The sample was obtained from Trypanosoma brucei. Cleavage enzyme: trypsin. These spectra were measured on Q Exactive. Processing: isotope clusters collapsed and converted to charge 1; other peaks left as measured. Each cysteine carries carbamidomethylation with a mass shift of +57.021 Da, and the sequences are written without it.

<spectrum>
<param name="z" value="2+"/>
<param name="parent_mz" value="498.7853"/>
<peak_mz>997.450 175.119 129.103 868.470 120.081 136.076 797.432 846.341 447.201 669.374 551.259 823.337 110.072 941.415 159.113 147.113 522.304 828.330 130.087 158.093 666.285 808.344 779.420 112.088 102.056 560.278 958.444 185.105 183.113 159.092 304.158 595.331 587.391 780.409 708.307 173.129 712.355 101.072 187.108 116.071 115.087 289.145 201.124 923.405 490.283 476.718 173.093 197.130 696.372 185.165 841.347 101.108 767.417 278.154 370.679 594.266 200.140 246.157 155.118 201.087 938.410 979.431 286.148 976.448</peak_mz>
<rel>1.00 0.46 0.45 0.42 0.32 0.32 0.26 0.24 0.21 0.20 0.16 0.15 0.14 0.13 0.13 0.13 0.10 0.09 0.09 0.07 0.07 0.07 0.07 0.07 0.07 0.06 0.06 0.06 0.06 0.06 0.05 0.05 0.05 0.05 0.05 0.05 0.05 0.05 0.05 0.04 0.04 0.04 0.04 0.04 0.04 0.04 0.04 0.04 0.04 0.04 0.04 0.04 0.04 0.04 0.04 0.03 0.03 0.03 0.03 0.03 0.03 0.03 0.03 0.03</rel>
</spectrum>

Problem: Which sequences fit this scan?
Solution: KAQFSLFR
Match confidence: 0.99

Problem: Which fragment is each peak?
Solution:
* 101.072 = imm. Q
* 101.108 = a1
* 112.088 = imm. R-NH3
* 120.081 = imm. F
* 158.093 = y1-NH3
* 175.119 = y1
* 183.113 = b2-NH3
* 200.140 = b2
* 522.304 = y4
* 669.374 = y5
* 779.420 = y6-H2O
* 780.409 = y6-NH3
* 797.432 = y6
* 868.470 = y7

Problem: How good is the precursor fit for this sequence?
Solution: Compared with the calculated m/z (498.7849), the error amounts to +0.8 ppm.